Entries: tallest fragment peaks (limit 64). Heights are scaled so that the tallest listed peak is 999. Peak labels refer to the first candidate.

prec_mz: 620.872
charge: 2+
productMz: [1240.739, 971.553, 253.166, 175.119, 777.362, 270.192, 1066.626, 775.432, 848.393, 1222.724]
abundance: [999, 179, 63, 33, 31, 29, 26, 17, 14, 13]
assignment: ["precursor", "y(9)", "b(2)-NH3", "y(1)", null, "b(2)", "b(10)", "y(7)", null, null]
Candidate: IRPVSGITLER
Assignment confidence: probable, 90%
Also possible: nothing close
PTMs: none
Theoretical neutral mass: 1239.7299 Da
Matched intensity: 96%
Backbone bonds with an ion: 3 of 10
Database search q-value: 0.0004
Observed mass: 1239.729 Da
Stretches of unproven order: I1-R2, P3-V4, S5-E10

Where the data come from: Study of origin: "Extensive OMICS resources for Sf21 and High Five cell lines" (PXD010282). The study covers Spodoptera frugiperda and Trichoplusia ni. Experimental condition: strain: High Five; material: cells; extract: tryptic peptides, high pH reversed-phase prefractionated; method: MaxQuant Andromeda peak list, HCD FTMS. Enzymatic digestion was performed using trypsin. The peak lists were processed by MaxQuant, which moves fragments of known charge to their 1+ m/z.